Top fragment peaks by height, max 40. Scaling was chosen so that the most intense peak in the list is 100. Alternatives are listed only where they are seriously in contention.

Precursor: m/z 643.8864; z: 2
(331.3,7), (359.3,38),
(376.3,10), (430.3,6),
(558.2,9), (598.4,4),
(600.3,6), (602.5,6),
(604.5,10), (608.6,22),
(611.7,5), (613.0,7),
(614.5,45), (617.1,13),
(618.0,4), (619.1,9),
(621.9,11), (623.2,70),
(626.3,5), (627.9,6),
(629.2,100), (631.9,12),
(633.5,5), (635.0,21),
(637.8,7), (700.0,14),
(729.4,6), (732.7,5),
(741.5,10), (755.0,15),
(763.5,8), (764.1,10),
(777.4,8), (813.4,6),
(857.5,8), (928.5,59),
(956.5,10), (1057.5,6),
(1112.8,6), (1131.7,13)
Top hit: (+229.16)-TVQAALDIAR [0.99]
Modifications: a TMT 6/10/11-plex tag on the N-terminus | Chemical formula: C53[13C]4H100N15[15N]O17 | Theoretical neutral mass: 1285.7557 Da | Backbone bonds with an ion: 7 of 9 | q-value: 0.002 | Order taken from the database: A5-L6, I8-A9
Fragment matches: 331.3 [b1] | 359.3 [y3] | 430.3 [b2] | 558.2 [b3] | 629.2 [b4] | 635.0 [prec-H2O 2+] | 729.4 [y7] | 813.4 [b6] | 857.5 [y8] | 928.5 [b7] | 956.5 [y9] | 1112.8 [b9]

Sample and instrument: Peptides were produced with trypsin as the protease. The mass spectrometer used was Orbitrap Fusion Lumos, with CID as the fragmentation method. The fragment scans are low resolution (about ±0.5 m/z).